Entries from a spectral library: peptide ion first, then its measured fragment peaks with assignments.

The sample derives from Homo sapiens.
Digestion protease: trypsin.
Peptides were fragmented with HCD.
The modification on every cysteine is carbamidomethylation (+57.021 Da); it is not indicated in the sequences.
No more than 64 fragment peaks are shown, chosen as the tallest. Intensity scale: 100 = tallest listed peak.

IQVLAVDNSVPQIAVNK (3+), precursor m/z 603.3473
<peaks>
110.071: 27
115.087: 10
120.081: 29
129.102: 35 y1-H2O
130.086: 7 y1-NH3
131.118: 13
136.076: 25
143.118: 8
147.113: 12 y1
157.134: 6
171.149: 14
173.129: 6
175.119: 31
184.072: 8
185.129: 9
185.165: 8
187.108: 6
197.129: 19
198.125: 10
201.123: 8
212.068: 6
213.160: 9
225.123: 15 b2-NH3
226.119: 59
230.078: 10
242.150: 56 b2
243.150: 10
244.093: 9
244.165: 16
261.156: 18 y2
284.196: 14 internal VLA
288.203: 13
299.097: 14
339.202: 25 internal PQI
341.219: 31 b3
354.166: 14
360.225: 12 y3
385.232: 42 y7++
395.230: 6
409.230: 9
410.239: 40 internal PQIA
412.253: 14 internal QVLA
431.261: 21 y4
454.303: 7 b4
458.757: 6
481.317: 7
509.309: 18 internal PQIAV
511.327: 7
525.343: 18 b5
544.347: 22 y5
624.423: 12
636.838: 18
642.796: 8
666.356: 6
672.401: 11 y6
681.356: 7
693.382: 6
735.399: 11
739.431: 9 b7
752.432: 7 y7-NH3
769.458: 100 y7
779.444: 12
916.499: 17
922.503: 6 b9-H2O
</peaks>
Match probability: 0.99

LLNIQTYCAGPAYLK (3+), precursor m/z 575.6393
<peaks>
110.071: 4
116.016: 4
119.049: 4
120.081: 14
127.087: 4 internal GP-CO
129.102: 9 y1-H2O
130.086: 7 y1-NH3
133.043: 28 imm C(cam)
136.076: 100 imm Y
141.102: 4 internal PA-CO
147.113: 10 y1
155.081: 3 internal GP
155.118: 3
169.097: 4 internal PA
175.119: 5
181.098: 5
183.113: 4
199.180: 31 a2
200.139: 15 internal LN-CO
204.081: 4
212.104: 3 internal QT-H2O
226.119: 9 internal AGP
227.175: 15 b2
228.134: 10 internal LN
230.114: 3 internal QT
237.124: 8 internal TY-CO
242.151: 3 internal IQ
249.160: 3
260.197: 11 y2
265.118: 3 internal TY
289.098: 3 internal CAG
296.182: 5 y5++
297.156: 4 internal AGPA
325.188: 4
332.160: 7 internal PAY
341.218: 25 b3
356.195: 5 internal NIQ
361.191: 6
389.180: 3 internal GPAY
423.262: 9 y3
424.260: 3
426.311: 4 a4
432.227: 5
440.224: 3 y8++
454.301: 7 b4
457.244: 3 internal NIQT
460.223: 5
474.275: 5
494.299: 6 y4
502.266: 3
563.285: 4
582.366: 3 b5
591.349: 14 y5
602.322: 3
648.372: 30 y6
665.396: 4 b6-H2O
666.391: 4 b6-NH3
683.408: 5 b6
687.454: 6
719.409: 27 y7
746.383: 3
786.522: 4
879.438: 20 y8
1042.509: 4 y9
</peaks>
Match probability: 0.99

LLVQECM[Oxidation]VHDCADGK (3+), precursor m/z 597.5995
<peaks>
110.072: 8 imm H
117.102: 17
129.102: 20 y1-H2O
130.087: 6 y1-NH3
133.043: 4 imm C(cam)
136.076: 43
147.113: 11 y1
175.120: 5
180.102: 5
185.165: 11
186.124: 10 y2-H2O
193.098: 4
199.157: 5
199.181: 100 a2
204.134: 65 y2
211.108: 9
227.176: 58 b2
228.135: 19 internal VQ
230.115: 5 internal QE-CO
240.098: 5 internal QE-H2O
258.110: 5 internal QE
319.163: 13 y3
357.177: 4 internal VQE
401.113: 5
401.664: 4 y7++
463.222: 4
520.251: 7
550.233: 17 y5
572.729: 6 y10-CH4SO++
577.270: 44
595.730: 4 y10-H2O++
604.733: 9 y10++
619.230: 4
628.247: 5
637.253: 6 y11-CH4SO++
660.241: 12 y11-H2O++
665.257: 22 y6
669.248: 7 y11++
674.226: 4
692.275: 10
692.769: 17
693.763: 4
701.282: 4 y12-CH4SO++
724.274: 12 y12-H2O++
724.769: 18 y12-NH3++
733.284: 7 y12++
734.306: 5
750.818: 7 y13-CH4SO++
782.811: 7 y13++
784.305: 8 y7-H2O
797.362: 4
802.312: 32 y7
901.382: 12 y8
902.373: 5
984.431: 8
1052.375: 6
1144.432: 6
1181.404: 7
1208.465: 5 y10
1245.384: 4
1255.490: 5
1273.502: 9 y11-CH4SO
1274.485: 6
1337.514: 5 y11
</peaks>
Match probability: 0.99

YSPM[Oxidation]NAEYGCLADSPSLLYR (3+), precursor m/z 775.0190
<peaks>
110.072: 30
116.070: 8
120.081: 50
129.065: 9
129.102: 51
133.043: 47 imm C(cam)
136.076: 100 imm Y
136.088: 9
147.113: 9
159.092: 9
169.134: 9
173.129: 17
175.119: 47 y1
183.149: 44
185.092: 12 internal SP
200.105: 10
211.144: 28
215.139: 15
218.060: 9 internal GC
223.111: 10 a2
245.096: 16 internal PM[Oxidation]
246.128: 10
290.113: 11
338.184: 19 y2
340.190: 14
359.141: 11 internal PM[Oxidation]N
374.721: 15 y6++
430.177: 20 internal PM[Oxidation]NA
451.271: 11 y3
549.290: 9
550.297: 9
559.214: 18
651.382: 17 y5
662.349: 20
680.289: 9
722.283: 11 internal PM[Oxidation]NAEY
748.438: 78 y6
762.365: 9
771.412: 15
791.306: 10 b7-H2O
792.306: 11
809.320: 25 b7
810.337: 11
828.448: 10
835.467: 77 y7
848.320: 11
875.386: 10
884.488: 9
913.448: 9
930.446: 10
932.489: 13 y8-H2O
944.492: 10
950.492: 83 y8
952.490: 14
982.563: 22
993.017: 91
1003.519: 16 y9-H2O
1021.531: 63 y9
1026.075: 12
1048.544: 11
1049.014: 10
1057.523: 13
1116.547: 9
1134.609: 17 y10
</peaks>
Match probability: 0.99